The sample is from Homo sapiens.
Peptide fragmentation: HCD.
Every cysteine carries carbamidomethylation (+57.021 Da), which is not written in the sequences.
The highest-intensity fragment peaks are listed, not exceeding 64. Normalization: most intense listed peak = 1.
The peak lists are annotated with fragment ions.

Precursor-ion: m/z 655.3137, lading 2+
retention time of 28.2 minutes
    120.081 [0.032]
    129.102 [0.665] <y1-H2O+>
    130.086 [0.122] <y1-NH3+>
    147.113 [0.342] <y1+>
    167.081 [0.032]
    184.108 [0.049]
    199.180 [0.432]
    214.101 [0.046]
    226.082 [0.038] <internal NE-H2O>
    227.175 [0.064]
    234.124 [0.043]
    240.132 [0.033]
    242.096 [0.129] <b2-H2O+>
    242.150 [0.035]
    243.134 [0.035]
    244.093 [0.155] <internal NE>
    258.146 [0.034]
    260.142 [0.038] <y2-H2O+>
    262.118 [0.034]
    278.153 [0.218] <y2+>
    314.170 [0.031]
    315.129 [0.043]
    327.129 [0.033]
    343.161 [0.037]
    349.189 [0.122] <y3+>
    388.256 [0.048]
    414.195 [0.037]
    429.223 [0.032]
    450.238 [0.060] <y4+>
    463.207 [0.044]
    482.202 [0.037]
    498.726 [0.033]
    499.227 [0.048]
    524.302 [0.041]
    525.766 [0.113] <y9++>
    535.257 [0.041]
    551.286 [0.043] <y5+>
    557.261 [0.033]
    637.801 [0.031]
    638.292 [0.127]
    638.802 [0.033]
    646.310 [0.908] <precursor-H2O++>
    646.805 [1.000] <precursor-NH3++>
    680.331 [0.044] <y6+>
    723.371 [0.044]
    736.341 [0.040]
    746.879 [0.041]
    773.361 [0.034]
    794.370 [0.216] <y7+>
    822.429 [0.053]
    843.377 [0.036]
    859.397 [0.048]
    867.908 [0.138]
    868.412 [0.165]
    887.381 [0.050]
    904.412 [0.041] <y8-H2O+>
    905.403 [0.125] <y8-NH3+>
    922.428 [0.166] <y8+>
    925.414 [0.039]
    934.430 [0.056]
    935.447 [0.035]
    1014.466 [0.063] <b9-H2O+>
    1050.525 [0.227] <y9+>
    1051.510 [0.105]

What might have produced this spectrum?
QMKQNETTAMK 99%

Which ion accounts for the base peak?
m/z 646.805 = precursor-NH3++; the whole peptide after loss of ammonia.

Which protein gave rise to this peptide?
Calcium-binding and coiled-coil domain-containing protein 2 (CALCOCO2, Q13137), residues 288 to 298.

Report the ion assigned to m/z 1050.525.
m/z 1050.525 = y9+; the last 9 residues (KQNETTAMK), charge 1+.

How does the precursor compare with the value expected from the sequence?
The m/z should be 655.3156 in theory, so the error is -2.9 ppm.